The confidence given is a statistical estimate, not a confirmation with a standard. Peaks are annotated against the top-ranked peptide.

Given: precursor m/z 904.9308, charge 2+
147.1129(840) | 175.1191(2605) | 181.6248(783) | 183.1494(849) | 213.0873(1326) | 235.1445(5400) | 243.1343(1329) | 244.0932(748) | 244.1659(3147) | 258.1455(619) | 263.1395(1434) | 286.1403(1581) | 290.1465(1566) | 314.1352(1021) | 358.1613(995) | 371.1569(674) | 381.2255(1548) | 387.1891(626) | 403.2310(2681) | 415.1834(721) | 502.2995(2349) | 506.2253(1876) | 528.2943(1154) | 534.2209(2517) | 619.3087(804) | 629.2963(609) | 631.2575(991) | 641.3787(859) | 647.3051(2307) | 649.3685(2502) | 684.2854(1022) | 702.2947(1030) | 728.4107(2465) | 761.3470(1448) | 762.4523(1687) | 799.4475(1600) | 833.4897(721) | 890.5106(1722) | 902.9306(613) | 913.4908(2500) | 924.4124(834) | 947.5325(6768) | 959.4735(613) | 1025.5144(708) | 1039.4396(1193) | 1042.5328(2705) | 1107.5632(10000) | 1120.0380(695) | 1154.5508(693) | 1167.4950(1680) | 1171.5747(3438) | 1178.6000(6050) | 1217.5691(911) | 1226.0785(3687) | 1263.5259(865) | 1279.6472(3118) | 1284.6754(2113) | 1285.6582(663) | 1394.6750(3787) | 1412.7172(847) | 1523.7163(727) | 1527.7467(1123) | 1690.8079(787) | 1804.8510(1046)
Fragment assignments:
y1	175.1191
y2	290.1465
y3	403.2310
y4	502.2995
y5	649.3685
y6	762.4523
y7	833.4897
y8	890.5106
y9	947.5325
y10	1107.5632
y11	1178.6000
y12	1279.6472
y13	1394.6750
y14	1523.7163
b3	286.1403
b4	415.1834
b6	631.2575
b7	702.2947
b7-H2O	684.2854
a3	258.1455
a4	387.1891
internal LE	243.1343
internal DLE	358.1613
Sequence: GDLEDTAC[+57.0215]GGALFVIDR - firm, 99%
Molecular formula: C76H121N21O28S; Calculated mass: 1807.8411 Da; Share of listed intensity explained: 47%; Bonds covered: 14 of 16; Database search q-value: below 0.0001; Protein: Deoxynucleotidyltransferase terminal-interacting protein 2 (Dnttip2, G3IG95); Location: 480-496; Observed mass: 1807.847 Da; Residues whose order the peaks leave open: G1-L3
Likely interfering peptide: VYPDTGYINYDQLEENASLFHPK [z=3] - y1 147.1129, y2 244.1659, b2 263.1395, y3 381.2255, y4 528.2943, y5 641.3787, y6 728.4107, y7 799.4475, y8 913.4908, y9 1042.5328, y10 1171.5747, y12 1412.7172, y13 1527.7467, y14 1690.8079, y15 1804.8510

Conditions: The origin of the sample is Cricetulus griseus. Recorded for this sample: strain: CHO-K1GS (non-antibody producing); material: cell pellet; medium: CD FortiCHO with 4 mM L-glutamine; treatment: cycloheximide before harvest; dose: 100 µg/ml for 5 min; time: 96 h (exponential phase). Enzymatic digestion was performed using trypsin. Peptides were fragmented with HCD and the spectra were recorded on Orbitrap Eclipse.